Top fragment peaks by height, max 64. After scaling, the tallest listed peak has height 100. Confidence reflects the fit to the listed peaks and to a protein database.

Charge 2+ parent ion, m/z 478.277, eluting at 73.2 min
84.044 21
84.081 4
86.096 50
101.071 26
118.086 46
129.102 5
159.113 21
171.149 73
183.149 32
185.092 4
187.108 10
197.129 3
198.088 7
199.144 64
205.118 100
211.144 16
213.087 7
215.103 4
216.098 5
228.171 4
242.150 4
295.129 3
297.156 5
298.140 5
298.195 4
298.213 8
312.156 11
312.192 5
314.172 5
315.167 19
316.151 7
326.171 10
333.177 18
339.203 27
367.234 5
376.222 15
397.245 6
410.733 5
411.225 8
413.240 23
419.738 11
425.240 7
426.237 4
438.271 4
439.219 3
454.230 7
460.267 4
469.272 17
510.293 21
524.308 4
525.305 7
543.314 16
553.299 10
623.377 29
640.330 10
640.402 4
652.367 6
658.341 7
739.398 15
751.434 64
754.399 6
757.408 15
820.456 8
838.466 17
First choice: VVVDPIQSV
Confidence in the match: very high, 99%
Mods: none; Formula: C43H74N10O14; Theoretical neutral mass: 954.5386 Da; Share of listed intensity explained: 86%; Observed mass: 954.539 Da
Annotation: y2 = 205.118 | a2 = 171.149 | b7 = 751.434 | b2 = 199.144 | immonium L/I = 86.096 | y1 = 118.086 | internal PI-CO = 183.149 | b6 = 623.377 | internal PIQ = 339.203 | immonium Q = 101.071 | b4 = 413.240 | immonium Q-NH3 = 84.044 | b5 = 510.293 | y3-H2O = 315.167 | y3 = 333.177 | precursor-H2O(2+) = 469.272 | b8 = 838.466 | y5 = 543.314 | internal PI = 211.144 | y7-H2O = 739.398 | y7 = 757.408 | internal VDP = 312.156 | y2-H2O = 187.108 | internal DPI = 326.171 | y6-H2O = 640.330 | b8-H2O = 820.456 | internal VVDP = 411.225 | b3 = 298.213 | y5-H2O = 525.305 | internal DPIQ = 454.230 | y6 = 658.341 | internal DP = 213.087 | y3-NH3 = 316.151 | internal VDPI = 425.240 | internal QS-H2O = 198.088 | internal QS = 216.098 | internal VVD = 314.172 | internal IQ = 242.150 | internal PIQS = 426.237 | internal DP-CO = 185.092 | internal VD = 215.103

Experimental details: Sample species: Homo sapiens. No protease step here; the peptides were measured undigested. Tandem mass spectra were obtained on Orbitrap Fusion by means of HCD fragmentation.